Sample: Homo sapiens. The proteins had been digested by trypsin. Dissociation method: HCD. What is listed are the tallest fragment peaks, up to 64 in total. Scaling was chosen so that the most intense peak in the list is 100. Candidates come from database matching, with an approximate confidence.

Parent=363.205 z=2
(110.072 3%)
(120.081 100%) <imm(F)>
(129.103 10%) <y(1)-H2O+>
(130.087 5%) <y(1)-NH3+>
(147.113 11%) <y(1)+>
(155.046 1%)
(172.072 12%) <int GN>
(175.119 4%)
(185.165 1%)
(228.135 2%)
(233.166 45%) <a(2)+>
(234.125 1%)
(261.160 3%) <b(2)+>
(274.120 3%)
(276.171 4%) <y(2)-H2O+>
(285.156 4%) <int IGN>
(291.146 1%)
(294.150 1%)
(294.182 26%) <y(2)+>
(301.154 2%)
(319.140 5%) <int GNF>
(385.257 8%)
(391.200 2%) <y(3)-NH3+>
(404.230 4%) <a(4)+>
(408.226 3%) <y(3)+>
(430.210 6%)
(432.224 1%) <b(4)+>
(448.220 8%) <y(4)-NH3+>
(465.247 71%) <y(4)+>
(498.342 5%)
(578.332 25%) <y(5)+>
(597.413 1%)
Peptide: FIGNFK - 65%; else FLGNFK - 30%
I/L variants: identical fragment masses.
Measured neutral mass: 724.395 Da